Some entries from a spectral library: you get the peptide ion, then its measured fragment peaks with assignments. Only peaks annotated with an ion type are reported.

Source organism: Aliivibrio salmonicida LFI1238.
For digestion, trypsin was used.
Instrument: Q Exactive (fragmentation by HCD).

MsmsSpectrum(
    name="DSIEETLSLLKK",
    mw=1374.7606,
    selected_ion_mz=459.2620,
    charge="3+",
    peaks=[(102.0553, 2299, "immonium E"), (129.1023, 10000, "y1-H2O"), (130.0863, 3161, "y1-NH3"), (147.1127, 4955, "y1"), (175.0712, 8765, "a2"), (185.0556, 768, "b2-H2O"), (203.0661, 3942, "b2"), (257.1971, 786, "y2-H2O"), (275.2073, 3190, "y2"), (298.1394, 1598, "b3-H2O"), (330.1653, 726, "int SIE"), (342.1294, 1450, "int EET-H2O"), (351.2488, 530, "y6++"), (360.1395, 482, "int EET"), (388.2915, 1602, "y3"), (401.7726, 766, "y7++"), (457.2891, 1172, "y8-H2O++"), (466.2945, 601, "y8++"), (501.3752, 1089, "y4"), (521.8106, 3850, "y9-H2O++"), (530.8159, 1197, "y9++"), (587.3591, 606, "y10++"), (587.8599, 734, "y10++ M+1"), (588.4071, 4794, "y5"), (701.4915, 1409, "y6"), (802.5385, 2292, "y7"), (931.5817, 1397, "y8"), (1060.6251, 830, "y9")]
)
Probability correct: 0.99

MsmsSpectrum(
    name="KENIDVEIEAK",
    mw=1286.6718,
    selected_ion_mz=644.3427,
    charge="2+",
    peaks=[(101.1077, 1116, "a1"), (102.0554, 1418, "immonium E"), (129.1024, 10000, "y1-H2O"), (130.0864, 2042, "y1-NH3"), (147.1128, 2683, "y1"), (187.1077, 362, "int DV-CO"), (200.1393, 1433, "y2-H2O"), (201.1235, 338, "y2-NH3"), (215.1029, 169, "int DV"), (215.1388, 243, "int EI-CO"), (218.1499, 4036, "y2"), (226.0824, 105, "int EN-H2O"), (228.1342, 679, "int NI"), (229.1182, 270, "int ID"), (240.1343, 1796, "b2-H2O"), (241.1185, 280, "b2-NH3"), (243.1341, 323, "int EI"), (244.0929, 249, "int EN"), (258.1446, 773, "b2"), (329.1819, 1202, "y3-H2O"), (343.1610, 264, "int NID"), (344.1447, 413, "int DVE"), (347.1923, 799, "y3"), (354.1781, 181, "b3-H2O"), (355.1607, 669, "b3-NH3"), (357.1765, 290, "int ENI"), (457.2289, 296, "int IDVE"), (457.2773, 536, "a4"), (460.2766, 721, "y4"), (468.2452, 221, "b4-NH3"), (485.2722, 254, "b4"), (571.3093, 107, "y5-H2O"), (589.3178, 558, "y5"), (600.2995, 555, "b5"), (635.8271, 442, "p-NH3++"), (636.3296, 442, "p-NH3++ M+1"), (688.3893, 521, "y6"), (699.3658, 343, "b6"), (803.4137, 1075, "y7"), (811.3863, 230, "b7-NH3"), (828.4089, 867, "b7"), (916.4994, 393, "y8"), (941.4943, 464, "b8"), (1030.5413, 1042, "y9"), (1070.5376, 469, "b9"), (1141.5701, 231, "b10"), (1159.5873, 595, "y10"), (1160.5884, 704, "y10 M+1")]
)
Probability correct: 0.99

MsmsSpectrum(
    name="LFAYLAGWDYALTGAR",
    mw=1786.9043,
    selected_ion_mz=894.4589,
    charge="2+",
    peaks=[(136.0756, 3457, "immonium Y"), (157.1335, 345, "int LA-CO"), (158.0923, 343, "y1-NH3"), (159.0915, 823, "immonium W"), (175.1189, 1738, "y1"), (185.1284, 502, "int LA"), (191.1178, 345, "int FA-CO"), (207.1127, 1433, "int AY-CO"), (219.1127, 1108, "int FA"), (233.1647, 5454, "a2"), (235.1075, 2316, "int AY"), (249.1595, 1263, "int YL-CO"), (261.1595, 8389, "b2"), (277.1544, 1371, "int YL"), (286.1512, 226, "y3-NH3"), (303.1753, 965, "y3"), (332.1966, 7114, "b3"), (348.1915, 2786, "int AYL"), (350.1332, 271, "int DYA"), (359.1347, 298, "int GWD"), (382.1758, 2362, "int FAY"), (387.1985, 446, "y4-NH3"), (404.2243, 1417, "y4"), (419.2286, 1018, "int AYLA"), (430.1715, 296, "int AGWD"), (467.2651, 1901, "a4"), (495.2600, 1445, "b4"), (500.2823, 306, "y5-NH3"), (517.3094, 922, "y5"), (588.3465, 1320, "y6"), (751.4088, 5527, "y7"), (866.4360, 3225, "y8"), (1052.5156, 2603, "y9"), (1092.5197, 238, "y10-NH3"), (1109.5370, 10000, "y10"), (1162.5632, 233, "y11-H2O"), (1180.5743, 9927, "y11"), (1293.6589, 3716, "y12"), (1456.7206, 1235, "y13"), (1527.7579, 918, "y14")]
)
Probability correct: 0.99

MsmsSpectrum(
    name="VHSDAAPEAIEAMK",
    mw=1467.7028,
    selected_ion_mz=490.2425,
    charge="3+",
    peaks=[(102.0552, 265, "immonium E"), (104.0532, 1058, "immonium M"), (110.0716, 1986, "immonium H"), (129.1023, 10000, "y1-H2O"), (130.0863, 750, "y1-NH3"), (147.1127, 1437, "y1"), (237.1345, 1274, "b2"), (260.1425, 853, "y2-H2O"), (274.1036, 169, "int SDA"), (278.1531, 603, "y2"), (296.1612, 164, "y5++"), (298.1397, 611, "int APE"), (314.1708, 581, "int EAI"), (324.1663, 164, "b3"), (340.1253, 184, "int HSD"), (349.1900, 659, "y3"), (385.2075, 269, "int AIEA"), (411.1617, 353, "int HSDA"), (435.7228, 212, "y8-H2O++"), (439.1939, 394, "b4"), (444.7282, 941, "y8++"), (478.2330, 573, "y4"), (482.2359, 317, "a5"), (492.2181, 198, "b5-H2O"), (510.2302, 952, "b5"), (553.2737, 416, "a6"), (563.2565, 323, "b6-H2O"), (581.2674, 1807, "b6"), (591.3193, 439, "y5"), (662.3547, 1091, "y6"), (773.3840, 278, "y7-H2O"), (791.3972, 712, "y7"), (888.4481, 453, "y8")]
)
Probability correct: 0.99

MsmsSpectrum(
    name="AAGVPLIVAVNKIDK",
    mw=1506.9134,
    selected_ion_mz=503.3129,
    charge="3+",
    peaks=[(115.0869, 10000, "a2"), (129.1023, 9958, "y1-H2O"), (130.0864, 1351, "y1-NH3"), (143.0815, 6939, "b2"), (147.1128, 2399, "y1"), (200.1029, 6709, "b3"), (228.1343, 576, "int AGV"), (244.1290, 754, "y2-H2O"), (254.1499, 1003, "int GVP"), (262.1394, 1344, "y2"), (271.1762, 4071, "a4"), (284.1965, 406, "int IVA"), (299.1714, 823, "b4"), (324.2280, 4316, "int PLI"), (357.2116, 588, "y3-H2O"), (367.2332, 568, "int GVPL"), (423.2963, 794, "int VPLI"), (443.7704, 518, "y8++"), (494.3342, 749, "int PLIVA"), (500.3135, 812, "y9++"), (556.8553, 429, "y10++"), (605.3816, 3875, "y11++"), (617.3611, 1803, "y5"), (716.4297, 1623, "y6"), (787.4666, 3288, "y7"), (886.5352, 4259, "y8"), (999.6194, 2920, "y9"), (1112.6998, 609, "y10")]
)
Probability correct: 0.99